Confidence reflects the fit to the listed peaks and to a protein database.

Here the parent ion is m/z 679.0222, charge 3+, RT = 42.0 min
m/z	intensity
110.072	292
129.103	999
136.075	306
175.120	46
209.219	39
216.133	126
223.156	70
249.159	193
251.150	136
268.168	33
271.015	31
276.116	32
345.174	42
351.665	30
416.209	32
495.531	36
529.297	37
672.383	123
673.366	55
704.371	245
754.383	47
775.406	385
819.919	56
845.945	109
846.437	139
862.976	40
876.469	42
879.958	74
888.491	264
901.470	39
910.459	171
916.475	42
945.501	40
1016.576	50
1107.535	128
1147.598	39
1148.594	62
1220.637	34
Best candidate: SKEALTEEMKLASQNISR [99%]
Modified residues: none; Formula: C84H147N25O31S; Error: +1.6 ppm; Bond coverage: 9 of 17; From protein: Protein phosphatase 1 regulatory subunit 21 (PPP1R21, Q6ZMI0); Position in protein: 709-726; Protein's organism: Homo sapiens; Stretches of unproven order: S1-K2, T6-M9, S13-S17
Peak assignments:
* 175.120 = y1+
* 216.133 = b2+
* 345.174 = b3+
* 416.209 = b4+
* 529.297 = b5+
* 704.371 = y6+
* 775.406 = y7+
* 845.945 = y15++
* 888.491 = y8+
* 901.470 = y16-H2O++
* 910.459 = y16++
* 1016.576 = y9+

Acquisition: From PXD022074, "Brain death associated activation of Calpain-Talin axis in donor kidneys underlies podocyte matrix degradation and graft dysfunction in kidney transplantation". Origin (species): Homo sapiens. Sample details: run type: fraction series; material: kidney cortex biopsy, pooled; fraction: gel slice 08. Digestion protease: trypsin. The measurements were made on Q Exactive HF.